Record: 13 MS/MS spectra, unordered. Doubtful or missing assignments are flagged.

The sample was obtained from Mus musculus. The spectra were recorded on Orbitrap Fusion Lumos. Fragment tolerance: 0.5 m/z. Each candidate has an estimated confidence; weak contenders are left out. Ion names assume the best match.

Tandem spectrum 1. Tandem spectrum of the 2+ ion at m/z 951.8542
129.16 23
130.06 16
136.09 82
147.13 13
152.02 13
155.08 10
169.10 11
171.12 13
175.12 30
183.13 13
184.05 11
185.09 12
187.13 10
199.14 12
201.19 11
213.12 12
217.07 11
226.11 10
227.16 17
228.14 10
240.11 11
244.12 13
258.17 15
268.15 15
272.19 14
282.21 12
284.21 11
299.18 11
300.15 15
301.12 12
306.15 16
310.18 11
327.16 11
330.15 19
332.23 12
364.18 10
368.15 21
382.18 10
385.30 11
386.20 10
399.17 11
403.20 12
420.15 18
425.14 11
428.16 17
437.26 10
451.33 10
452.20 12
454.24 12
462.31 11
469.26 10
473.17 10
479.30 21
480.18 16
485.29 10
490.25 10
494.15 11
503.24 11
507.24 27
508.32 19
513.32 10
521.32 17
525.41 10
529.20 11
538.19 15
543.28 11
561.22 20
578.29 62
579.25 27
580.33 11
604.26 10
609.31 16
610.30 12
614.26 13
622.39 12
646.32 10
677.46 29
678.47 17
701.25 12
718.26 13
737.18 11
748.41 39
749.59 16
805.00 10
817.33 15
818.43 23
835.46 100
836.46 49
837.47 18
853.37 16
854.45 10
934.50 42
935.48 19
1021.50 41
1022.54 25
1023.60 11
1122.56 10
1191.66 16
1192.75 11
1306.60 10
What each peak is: no ion series assigned
Best candidate: no confident match

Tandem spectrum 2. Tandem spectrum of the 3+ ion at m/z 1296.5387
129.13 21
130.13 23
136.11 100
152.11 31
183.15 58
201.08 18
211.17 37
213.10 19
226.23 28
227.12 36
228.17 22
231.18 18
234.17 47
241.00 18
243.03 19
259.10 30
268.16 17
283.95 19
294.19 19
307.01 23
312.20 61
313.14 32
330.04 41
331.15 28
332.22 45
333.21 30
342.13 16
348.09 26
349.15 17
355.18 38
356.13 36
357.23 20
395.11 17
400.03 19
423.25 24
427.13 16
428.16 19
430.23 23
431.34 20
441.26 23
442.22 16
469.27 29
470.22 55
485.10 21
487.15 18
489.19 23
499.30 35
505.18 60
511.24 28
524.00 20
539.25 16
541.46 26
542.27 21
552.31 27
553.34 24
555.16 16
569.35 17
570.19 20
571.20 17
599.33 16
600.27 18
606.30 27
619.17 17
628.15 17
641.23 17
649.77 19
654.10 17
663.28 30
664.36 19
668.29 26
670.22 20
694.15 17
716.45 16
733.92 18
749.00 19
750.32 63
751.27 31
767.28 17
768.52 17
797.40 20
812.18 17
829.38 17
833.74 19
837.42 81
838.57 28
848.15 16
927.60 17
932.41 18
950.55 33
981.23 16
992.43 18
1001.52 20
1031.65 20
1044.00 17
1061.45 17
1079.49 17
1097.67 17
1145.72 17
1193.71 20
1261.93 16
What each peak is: no ion series assigned
Best candidate: unknown

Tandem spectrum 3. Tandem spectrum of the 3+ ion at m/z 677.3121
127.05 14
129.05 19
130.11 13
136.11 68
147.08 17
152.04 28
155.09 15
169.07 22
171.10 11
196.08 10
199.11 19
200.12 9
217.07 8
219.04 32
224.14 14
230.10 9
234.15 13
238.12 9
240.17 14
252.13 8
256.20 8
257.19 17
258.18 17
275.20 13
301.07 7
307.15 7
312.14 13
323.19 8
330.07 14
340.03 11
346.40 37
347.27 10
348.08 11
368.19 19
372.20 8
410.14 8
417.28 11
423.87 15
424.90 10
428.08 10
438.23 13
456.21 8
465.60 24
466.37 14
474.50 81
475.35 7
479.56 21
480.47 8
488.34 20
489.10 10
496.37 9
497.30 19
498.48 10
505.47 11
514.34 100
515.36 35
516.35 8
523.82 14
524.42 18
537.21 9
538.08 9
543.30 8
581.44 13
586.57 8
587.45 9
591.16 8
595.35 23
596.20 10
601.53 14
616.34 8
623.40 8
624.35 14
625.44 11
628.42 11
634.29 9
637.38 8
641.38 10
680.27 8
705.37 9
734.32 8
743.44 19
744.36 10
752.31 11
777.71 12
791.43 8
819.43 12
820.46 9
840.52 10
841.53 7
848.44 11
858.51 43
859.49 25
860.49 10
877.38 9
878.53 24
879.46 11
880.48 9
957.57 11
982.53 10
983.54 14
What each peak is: 147.08: y1 | 171.10: a2 | 199.11: b2 | 238.12: b3-H2O | 256.20: b3 | 257.19: y2-H2O | 275.20: y2 | 346.40: y3 | 372.20: y7++ | 417.28: y4 | 488.34: b11-H3PO4++ | 496.37: y5-H2O | 497.30: y5-NH3 | 514.34: y5 | 515.36: y5 isotope | 537.21: b6 or b11++ | 595.35: b13-H3PO4++ | 624.35: b7 | 734.32: b8-H2O | 743.44: y7 | 744.36: y7 isotope | 752.31: b8 | 858.51: y8 | 859.49: y8 isotope | 878.53: b18++ or b10-H3PO4 | 957.57: y9
Best candidate: TPGPPSSQGS(ph)PVDTQPAAQK
Confidence: 65%
Alternative assignments: TPGPPSS(ph)QGSPVDTQPAAQK (prob. 20%); TPGPPS(ph)SQGSPVDTQPAAQK (prob. 10%); T(ph)PGPPSSQGSPVDTQPAAQK (prob. 5%)
Same sequence; the site is what is uncertain.
From protein: Synaptojanin-1 (Synj1, Q8CHC4)

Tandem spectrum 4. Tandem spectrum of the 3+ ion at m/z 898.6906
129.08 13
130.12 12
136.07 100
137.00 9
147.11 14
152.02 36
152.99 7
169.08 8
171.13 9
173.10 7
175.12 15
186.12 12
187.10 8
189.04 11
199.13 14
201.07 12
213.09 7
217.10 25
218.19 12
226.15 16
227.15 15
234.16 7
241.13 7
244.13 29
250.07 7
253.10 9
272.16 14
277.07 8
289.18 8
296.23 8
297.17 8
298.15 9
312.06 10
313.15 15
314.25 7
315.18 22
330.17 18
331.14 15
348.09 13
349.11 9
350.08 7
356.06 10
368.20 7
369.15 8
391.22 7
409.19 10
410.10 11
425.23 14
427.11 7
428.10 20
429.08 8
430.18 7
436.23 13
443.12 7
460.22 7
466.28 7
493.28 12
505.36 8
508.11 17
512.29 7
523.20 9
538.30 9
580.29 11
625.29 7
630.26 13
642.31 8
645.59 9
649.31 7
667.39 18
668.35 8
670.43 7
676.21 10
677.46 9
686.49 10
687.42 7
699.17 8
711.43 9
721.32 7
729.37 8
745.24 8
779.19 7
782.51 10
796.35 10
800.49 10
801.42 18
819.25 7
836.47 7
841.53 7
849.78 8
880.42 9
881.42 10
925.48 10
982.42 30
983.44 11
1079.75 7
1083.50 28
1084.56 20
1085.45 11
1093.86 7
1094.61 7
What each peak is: 129.08: y1-H2O | 147.11: y1 | 175.12: y3++ | 199.13: b2-H2O | 217.10: b2 | 218.19: y2 | 313.15: b3-H2O | 436.23: y4 | 443.12: b4-NH3 | 460.22: b4 | 493.28: y5 | 580.29: y6 | 642.31: b6-H2O | 667.39: y7 | 668.35: y7 isotope | 729.37: b7-H3PO4 | 796.35: y8 | 836.47: b16-H3PO4++ | 925.48: y9 | 982.42: y10 | 983.44: y10 isotope | 1083.50: y11 | 1084.56: y11 isotope
Best candidate: SENESLS(ph)PEESENVTGEESSGSMAK
Confidence: 75%
Alternative assignments: SENESLSPEES(ph)ENVTGEESSGSMAK (prob. 10%); SENES(ph)LSPEESENVTGEESSGSMAK (prob. 10%)
Same sequence; the site is what is uncertain.
From protein: Actin-histidine N-methyltransferase (Setd3, Q91WC0)

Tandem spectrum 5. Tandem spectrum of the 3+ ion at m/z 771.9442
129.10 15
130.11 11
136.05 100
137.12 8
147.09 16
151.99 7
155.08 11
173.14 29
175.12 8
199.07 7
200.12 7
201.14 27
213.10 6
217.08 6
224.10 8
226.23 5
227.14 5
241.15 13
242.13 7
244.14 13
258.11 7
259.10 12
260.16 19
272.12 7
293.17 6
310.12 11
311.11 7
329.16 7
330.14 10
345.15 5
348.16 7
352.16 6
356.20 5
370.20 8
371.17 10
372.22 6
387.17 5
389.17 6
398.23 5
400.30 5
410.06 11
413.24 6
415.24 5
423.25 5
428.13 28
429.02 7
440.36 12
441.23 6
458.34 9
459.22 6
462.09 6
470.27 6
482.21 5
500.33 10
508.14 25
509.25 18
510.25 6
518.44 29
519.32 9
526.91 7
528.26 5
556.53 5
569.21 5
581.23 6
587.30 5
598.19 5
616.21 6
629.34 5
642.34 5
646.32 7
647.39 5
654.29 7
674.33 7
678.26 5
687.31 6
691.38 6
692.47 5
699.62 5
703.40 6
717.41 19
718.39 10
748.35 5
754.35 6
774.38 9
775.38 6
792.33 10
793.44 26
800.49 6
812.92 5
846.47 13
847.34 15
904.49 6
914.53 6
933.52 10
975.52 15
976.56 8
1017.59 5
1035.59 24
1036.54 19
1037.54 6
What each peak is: 129.10: y1-H2O | 147.09: y1 | 173.14: a2 | 201.14: b2 | 260.16: y2 or a3 | 500.33: y4-H2O | 518.44: y4 | 519.32: y4 isotope | 616.21: b7-H3PO4 | 646.32: y5 | 687.31: b8-H3PO4 | 717.41: y6 | 718.39: y6 isotope | 846.47: y7 | 975.52: y8 | 976.56: y8 isotope | 1035.59: b19-H3PO4++
Best candidate: AESS(ph)DSGAES(ph)EEEEAQEELK
Confidence: 30%
Alternative assignments: AESSDS(ph)GAES(ph)EEEEAQEELK (prob. 30%); AES(ph)SDSGAES(ph)EEEEAQEELK (prob. 30%)
Same sequence; the site is what is uncertain.
From protein: Acyl-CoA-binding domain-containing protein 5 (Acbd5, Q5XG73)

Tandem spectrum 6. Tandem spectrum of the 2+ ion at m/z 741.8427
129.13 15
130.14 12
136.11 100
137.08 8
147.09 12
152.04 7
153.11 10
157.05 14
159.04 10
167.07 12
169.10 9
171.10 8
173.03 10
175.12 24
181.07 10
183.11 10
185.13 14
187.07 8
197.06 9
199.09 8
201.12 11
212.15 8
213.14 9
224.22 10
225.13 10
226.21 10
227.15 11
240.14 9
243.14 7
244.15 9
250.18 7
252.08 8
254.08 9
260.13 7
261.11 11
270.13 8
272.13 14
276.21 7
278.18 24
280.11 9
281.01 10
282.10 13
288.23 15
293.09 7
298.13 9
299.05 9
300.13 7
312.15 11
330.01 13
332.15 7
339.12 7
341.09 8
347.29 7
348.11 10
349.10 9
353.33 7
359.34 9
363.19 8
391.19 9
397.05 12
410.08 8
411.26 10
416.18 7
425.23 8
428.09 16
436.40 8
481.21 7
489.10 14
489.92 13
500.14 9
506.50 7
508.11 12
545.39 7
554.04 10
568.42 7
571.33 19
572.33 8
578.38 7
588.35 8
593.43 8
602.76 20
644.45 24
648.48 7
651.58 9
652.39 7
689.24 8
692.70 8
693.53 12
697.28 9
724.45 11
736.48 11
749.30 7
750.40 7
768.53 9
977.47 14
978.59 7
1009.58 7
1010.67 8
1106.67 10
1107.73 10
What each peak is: 157.05: y1-H2O | 175.12: y1 | 181.07: b2-H3PO4 | 261.11: b2-H2O | 270.13: y2-H2O | 278.18: b3-H3PO4 | 288.23: y2 | 348.11: a3 | 391.19: b4-H3PO4 | 489.10: b4 | 571.33: y5 | 572.33: y5 isotope | 651.58: y11++ | 768.53: y7-H3PO4 | 977.47: y8-NH3 | 978.59: y8-NH3 isotope | 1009.58: y9-H3PO4 | 1106.67: y10-H3PO4
Best candidate: T(ph)PPLQQS(ph)PSVIR
Confidence: 95%
Precursor error: +1.9 ppm
From protein: DENN domain-containing protein 5A (Dennd5a, Q6PAL8)
Residues whose order the peaks leave open: P2-L4, Q5-S7, P8-V10

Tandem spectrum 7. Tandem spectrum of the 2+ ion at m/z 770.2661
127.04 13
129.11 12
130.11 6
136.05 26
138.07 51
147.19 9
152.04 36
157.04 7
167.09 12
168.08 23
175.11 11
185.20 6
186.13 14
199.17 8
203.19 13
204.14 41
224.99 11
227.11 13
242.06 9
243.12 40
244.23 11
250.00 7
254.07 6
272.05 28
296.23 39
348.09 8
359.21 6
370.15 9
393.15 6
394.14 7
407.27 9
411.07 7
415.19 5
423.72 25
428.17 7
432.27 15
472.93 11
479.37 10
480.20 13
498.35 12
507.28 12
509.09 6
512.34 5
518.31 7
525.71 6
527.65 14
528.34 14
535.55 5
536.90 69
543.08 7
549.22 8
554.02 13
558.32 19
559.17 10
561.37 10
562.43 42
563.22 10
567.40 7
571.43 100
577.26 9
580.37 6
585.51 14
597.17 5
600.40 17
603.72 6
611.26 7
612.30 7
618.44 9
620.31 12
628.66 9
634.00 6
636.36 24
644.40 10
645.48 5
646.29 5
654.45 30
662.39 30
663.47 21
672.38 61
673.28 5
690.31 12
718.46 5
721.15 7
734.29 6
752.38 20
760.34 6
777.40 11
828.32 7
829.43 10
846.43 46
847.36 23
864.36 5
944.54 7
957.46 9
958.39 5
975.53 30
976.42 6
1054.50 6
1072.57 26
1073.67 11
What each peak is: 129.11: y1-H2O | 147.19: y1 | 175.11: a2 | 185.20: b2-H2O | 203.19: b2 | 272.05: b3-H3PO4 | 370.15: b3 | 415.19: y3-NH3 | 432.27: y3 | 472.93: y7++ | 498.35: b5-H3PO4 | 536.90: y9-H3PO4++ | 561.37: y4 | 644.40: y5-H2O | 645.48: y5-H2O isotope | 662.39: y5 | 760.34: y6-NH3 | 777.40: y6 | 846.43: y7-H3PO4 | 847.36: y7-H3PO4 isotope | 944.54: y7 | 975.53: y8-H3PO4 | 976.42: y8-H3PO4 isotope | 1072.57: y9-H3PO4 | 1073.67: y9-H3PO4 isotope
Best candidate: SDS(ph)PES(ph)DTEREK
Confidence: 95%
Precursor error: +0.1 ppm
From protein: Pre-mRNA-processing factor 40 homolog A (Prpf40a, Q9R1C7)
Residues whose order the peaks leave open: S1-D2, P4-E5, R10-E11

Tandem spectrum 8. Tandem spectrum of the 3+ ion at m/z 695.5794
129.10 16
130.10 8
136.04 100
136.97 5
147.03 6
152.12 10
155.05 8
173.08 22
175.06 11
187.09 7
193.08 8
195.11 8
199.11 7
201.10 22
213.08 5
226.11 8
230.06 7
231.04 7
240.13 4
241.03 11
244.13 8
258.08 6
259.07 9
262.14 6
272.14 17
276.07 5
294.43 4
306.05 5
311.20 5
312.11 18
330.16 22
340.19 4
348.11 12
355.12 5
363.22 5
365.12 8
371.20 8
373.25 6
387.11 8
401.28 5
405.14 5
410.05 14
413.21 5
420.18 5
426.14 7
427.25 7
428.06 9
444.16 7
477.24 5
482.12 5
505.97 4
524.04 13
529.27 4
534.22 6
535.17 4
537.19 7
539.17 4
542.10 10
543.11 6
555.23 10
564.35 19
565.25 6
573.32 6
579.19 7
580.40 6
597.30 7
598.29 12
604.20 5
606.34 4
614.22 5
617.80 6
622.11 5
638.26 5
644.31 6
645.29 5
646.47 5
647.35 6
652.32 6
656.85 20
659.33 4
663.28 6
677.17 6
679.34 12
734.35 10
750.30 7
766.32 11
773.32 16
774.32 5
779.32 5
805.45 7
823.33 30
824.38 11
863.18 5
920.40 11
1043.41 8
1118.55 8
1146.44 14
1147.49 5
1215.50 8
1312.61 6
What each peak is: 136.04: imm Y | 175.06: y1 | 231.04: a2 | 241.03: b2-H2O | 244.13: y2-H2O | 259.07: b2 | 262.14: y2 | 340.19: y6++ | 363.22: y3 | 477.24: y4 | 564.35: y5 | 565.25: y5 isotope | 679.34: y6 | 766.32: y7 | 823.33: y8 | 824.38: y8 isotope | 1043.41: y10
Best candidate: EEEGDS(ph)EGEGYGSDSNTSR
Confidence: 85%
Alternative assignments: EEEGDSEGEGY(ph)GSDSNTSR (prob. 10%)
Same sequence; the site is what is uncertain.
Precursor error: +1.7 ppm
From protein: Testis-expressed protein 2 (Tex2, Q6ZPJ0)
Residues whose order the peaks leave open: E3-E9, G10-Y11

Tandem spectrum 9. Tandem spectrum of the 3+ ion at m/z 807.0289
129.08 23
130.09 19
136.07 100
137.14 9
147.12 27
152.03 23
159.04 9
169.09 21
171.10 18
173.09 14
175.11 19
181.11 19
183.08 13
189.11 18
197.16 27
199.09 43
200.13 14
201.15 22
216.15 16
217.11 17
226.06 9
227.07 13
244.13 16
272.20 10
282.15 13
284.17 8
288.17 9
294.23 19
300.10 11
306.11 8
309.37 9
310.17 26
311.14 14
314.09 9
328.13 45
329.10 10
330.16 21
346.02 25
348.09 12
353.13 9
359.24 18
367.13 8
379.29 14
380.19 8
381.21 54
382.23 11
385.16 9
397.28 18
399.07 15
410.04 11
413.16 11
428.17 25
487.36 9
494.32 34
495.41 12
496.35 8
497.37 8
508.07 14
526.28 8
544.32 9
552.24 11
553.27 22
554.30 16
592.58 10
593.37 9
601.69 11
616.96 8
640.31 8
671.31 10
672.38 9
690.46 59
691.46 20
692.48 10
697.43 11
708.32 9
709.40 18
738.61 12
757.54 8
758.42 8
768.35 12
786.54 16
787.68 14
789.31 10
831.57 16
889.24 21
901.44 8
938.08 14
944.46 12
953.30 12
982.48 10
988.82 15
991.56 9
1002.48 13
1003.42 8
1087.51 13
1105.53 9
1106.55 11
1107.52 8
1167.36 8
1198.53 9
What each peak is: 129.08: y1-H2O | 147.12: y1 | 189.11: a2 | 199.09: b2-H2O | 217.11: b2 | 294.23: y2 | 328.13: b3-H2O | 381.21: y3 | 382.23: y3 isotope | 494.32: y4 | 495.41: y4 isotope | 593.37: y5 | 690.46: y6 | 691.46: y6 isotope | 938.08: y17++ | 991.56: y9 | 1106.55: y10 | 1107.52: y10 isotope
Best candidate: ESEAQDSVSRGS(ph)DDSVPVISFK
Confidence: 45%
Alternative assignments: ESEAQDSVS(ph)RGSDDSVPVISFK (prob. 40%); ESEAQDS(ph)VSRGSDDSVPVISFK (prob. 10%); ESEAQDSVSRGSDDS(ph)VPVISFK (prob. 5%)
Same sequence; the site is what is uncertain.
From protein: Ribosomal protein S6 kinase delta-1 (Rps6kc1, Q8BLK9)

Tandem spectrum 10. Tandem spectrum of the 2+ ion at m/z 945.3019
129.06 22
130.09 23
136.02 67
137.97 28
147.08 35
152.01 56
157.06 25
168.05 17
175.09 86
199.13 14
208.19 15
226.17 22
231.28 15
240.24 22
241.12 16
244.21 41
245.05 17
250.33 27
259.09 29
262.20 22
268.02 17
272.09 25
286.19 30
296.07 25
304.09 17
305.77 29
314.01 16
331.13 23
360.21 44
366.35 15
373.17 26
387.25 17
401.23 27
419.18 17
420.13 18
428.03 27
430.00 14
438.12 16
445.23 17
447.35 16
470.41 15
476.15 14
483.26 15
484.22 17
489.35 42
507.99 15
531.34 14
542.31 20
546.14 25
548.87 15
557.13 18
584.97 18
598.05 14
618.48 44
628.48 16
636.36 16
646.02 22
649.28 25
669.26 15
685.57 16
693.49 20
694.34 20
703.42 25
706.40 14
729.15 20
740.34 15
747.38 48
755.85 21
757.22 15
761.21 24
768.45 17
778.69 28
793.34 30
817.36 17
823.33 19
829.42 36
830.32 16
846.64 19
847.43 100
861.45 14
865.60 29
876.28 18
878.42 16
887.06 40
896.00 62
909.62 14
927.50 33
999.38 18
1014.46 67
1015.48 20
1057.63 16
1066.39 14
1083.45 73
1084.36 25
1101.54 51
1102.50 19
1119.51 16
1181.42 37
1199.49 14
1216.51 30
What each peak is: 147.08: a2 | 157.06: b2-H2O or y1-H2O | 175.09: b2 or y1 | 244.21: b3-H2O | 262.20: b3 | 331.13: b4-H3PO4 | 360.21: y3 | 401.23: a4 | 489.35: y4 | 618.48: y5 | 747.38: y6 | 847.43: b8 | 876.28: y7 | 896.00: p-H3PO4++ | 1014.46: b9 | 1015.48: b9 isotope | 1119.51: y10-H3PO4
Best candidate: SSSS(ph)EDSSS(ph)EEEEGQR
Confidence: 10%
Alternative assignments: SS(ph)SSEDSSS(ph)EEEEGQR (prob. 10%); SS(ph)SSEDS(ph)SSEEEEGQR (prob. 10%); SSSS(ph)EDS(ph)SSEEEEGQR (prob. 10%)
Same sequence; the site is what is uncertain.

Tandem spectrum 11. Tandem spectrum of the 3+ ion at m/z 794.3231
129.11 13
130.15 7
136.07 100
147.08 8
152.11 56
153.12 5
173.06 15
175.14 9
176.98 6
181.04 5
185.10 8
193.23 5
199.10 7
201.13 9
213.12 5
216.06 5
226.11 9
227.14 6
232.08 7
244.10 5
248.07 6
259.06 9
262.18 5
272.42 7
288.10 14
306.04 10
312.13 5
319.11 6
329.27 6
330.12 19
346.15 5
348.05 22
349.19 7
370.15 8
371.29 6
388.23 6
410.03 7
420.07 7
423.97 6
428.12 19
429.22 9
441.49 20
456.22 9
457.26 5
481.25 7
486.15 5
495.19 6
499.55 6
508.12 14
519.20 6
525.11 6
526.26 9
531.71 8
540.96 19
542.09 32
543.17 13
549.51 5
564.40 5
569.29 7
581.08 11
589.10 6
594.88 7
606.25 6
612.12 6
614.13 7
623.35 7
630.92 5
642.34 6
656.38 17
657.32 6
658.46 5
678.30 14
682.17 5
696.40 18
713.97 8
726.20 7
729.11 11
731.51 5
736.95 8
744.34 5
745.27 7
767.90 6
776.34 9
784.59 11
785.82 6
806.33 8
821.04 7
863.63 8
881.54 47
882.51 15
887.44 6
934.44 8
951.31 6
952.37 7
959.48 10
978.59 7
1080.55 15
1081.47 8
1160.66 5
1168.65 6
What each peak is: 173.06: a2 | 175.14: y1 | 201.13: b2 | 232.08: y2 | 288.10: b3 | 319.11: y3 | 441.49: y8++ | 456.22: y4 | 486.15: b5-H3PO4 | 569.29: y5 | 656.38: y6 | 657.32: y6 isotope | 713.97: y13++ | 784.59: y7 | 863.63: b16++ or y8-H2O | 881.54: y8 | 882.51: y8 isotope | 1168.65: y11
Best candidate: AESES(ph)DGQAEETADPQSLHSGR
Confidence: 85%
Alternative assignments: AES(ph)ESDGQAEETADPQSLHSGR (prob. 10%)
Same sequence; the site is what is uncertain.
Precursor error: +0.9 ppm
From protein: Eukaryotic translation initiation factor 4 gamma 3 (Eif4g3, Q80XI3)
Residues whose order the peaks leave open: A1-E2, E4-A9, T12-D14

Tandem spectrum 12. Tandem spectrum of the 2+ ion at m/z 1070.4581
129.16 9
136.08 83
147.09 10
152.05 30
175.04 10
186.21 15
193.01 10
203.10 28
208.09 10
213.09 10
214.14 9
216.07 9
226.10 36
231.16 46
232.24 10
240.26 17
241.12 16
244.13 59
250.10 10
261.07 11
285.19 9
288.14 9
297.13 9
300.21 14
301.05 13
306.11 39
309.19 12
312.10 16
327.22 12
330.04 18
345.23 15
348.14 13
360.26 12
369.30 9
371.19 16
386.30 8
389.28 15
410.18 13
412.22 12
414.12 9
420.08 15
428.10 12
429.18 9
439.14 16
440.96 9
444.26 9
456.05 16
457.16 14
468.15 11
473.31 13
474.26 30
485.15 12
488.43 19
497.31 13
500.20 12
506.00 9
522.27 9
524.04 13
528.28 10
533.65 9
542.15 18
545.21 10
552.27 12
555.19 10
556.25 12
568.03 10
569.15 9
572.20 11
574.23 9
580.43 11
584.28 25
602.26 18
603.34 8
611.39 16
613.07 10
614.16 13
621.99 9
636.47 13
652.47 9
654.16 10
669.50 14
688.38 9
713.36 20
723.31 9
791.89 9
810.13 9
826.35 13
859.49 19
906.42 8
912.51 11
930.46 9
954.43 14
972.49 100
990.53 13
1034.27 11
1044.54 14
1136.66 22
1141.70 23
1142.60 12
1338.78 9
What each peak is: 129.16: y1-H2O | 147.09: y1 | 203.10: a2 | 213.09: b2-H2O | 226.10: y2-H2O | 231.16: b2 | 244.13: y2 | 327.22: y3-H2O | 345.23: y3 | 360.26: b3 | 473.31: y4 | 474.26: b4 | 545.21: a5 | 555.19: b5-H2O | 556.25: b5-NH3 | 602.26: y5 | 603.34: y5 isotope | 859.49: y8 | 912.51: y9-H2O | 930.46: y9 | 1044.54: y10 | 1141.70: y11 | 1142.60: y11 isotope
Best candidate: TEENVSDGS(ph)PNAGTVEQTPK
Confidence: 65%
Alternative assignments: TEENVS(ph)DGSPNAGTVEQTPK (prob. 30%)
Same sequence; the site is what is uncertain.
From protein: Cyclin-dependent kinase inhibitor 1B (Cdkn1b, P46414)

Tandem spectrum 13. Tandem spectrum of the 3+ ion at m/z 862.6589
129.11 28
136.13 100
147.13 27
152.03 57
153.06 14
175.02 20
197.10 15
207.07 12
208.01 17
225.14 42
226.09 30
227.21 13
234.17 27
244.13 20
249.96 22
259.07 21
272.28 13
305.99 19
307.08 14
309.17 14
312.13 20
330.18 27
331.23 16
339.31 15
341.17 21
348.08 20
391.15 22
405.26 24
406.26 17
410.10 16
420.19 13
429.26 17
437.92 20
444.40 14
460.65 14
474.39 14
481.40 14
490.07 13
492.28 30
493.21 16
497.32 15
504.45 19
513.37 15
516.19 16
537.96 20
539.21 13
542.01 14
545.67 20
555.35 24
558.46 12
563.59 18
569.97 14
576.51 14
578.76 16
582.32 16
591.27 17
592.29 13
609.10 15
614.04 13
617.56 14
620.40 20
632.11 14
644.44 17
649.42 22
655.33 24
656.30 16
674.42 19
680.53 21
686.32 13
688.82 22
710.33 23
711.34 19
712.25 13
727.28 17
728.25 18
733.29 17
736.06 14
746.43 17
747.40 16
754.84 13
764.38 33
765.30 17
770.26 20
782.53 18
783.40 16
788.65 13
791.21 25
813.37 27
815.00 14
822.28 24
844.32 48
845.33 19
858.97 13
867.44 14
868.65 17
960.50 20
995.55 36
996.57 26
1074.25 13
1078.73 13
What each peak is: no ion series assigned
Best candidate: unknown